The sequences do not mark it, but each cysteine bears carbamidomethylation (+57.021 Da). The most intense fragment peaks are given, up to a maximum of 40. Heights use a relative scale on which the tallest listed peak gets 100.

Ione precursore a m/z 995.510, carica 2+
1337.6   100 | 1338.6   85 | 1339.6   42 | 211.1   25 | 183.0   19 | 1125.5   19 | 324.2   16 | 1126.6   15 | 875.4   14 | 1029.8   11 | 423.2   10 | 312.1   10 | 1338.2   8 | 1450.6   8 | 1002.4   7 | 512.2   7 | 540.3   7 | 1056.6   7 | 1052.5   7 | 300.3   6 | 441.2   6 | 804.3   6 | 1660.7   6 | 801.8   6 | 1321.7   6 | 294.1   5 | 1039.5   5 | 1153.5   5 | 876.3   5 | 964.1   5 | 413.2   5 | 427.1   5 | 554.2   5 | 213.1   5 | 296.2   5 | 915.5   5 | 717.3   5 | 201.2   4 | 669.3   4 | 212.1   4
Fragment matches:
b2-H2O 183.0
b2 201.2
b3-H2O 312.1
b4 427.1
a5 512.2
b5 540.3
y10-H2O^2+ 554.2
y12^2+ 669.3
y6 717.3
y7 804.3
y8 875.4
y8 isotope 876.3
y10 1125.5
y10 isotope 1126.6
y12 1337.6
y13 1450.6
y15 1660.7
Likeliest peptide: VTEPIIPDSYASVQVESR
Probability correct: 99%
Monoisotopic mass: 1989.0055 Da
Share of listed intensity explained: 45%
Cleavages seen: 9 of 17
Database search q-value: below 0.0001
Protein: ornithine cyclodeaminase (Tery_4659, Q10VU6)
Location: 269-286
Precursor neutral mass: 1989.005 Da

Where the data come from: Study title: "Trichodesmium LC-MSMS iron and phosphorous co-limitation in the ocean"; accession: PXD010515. The sample was taken from Trichodesmium erythraeum IMS101. Sample details: strain: IMS101. The sample was digested using trypsin. What were the spectra measured on? Orbitrap Fusion. Fragment masses are of low resolution, good to about 0.5 m/z.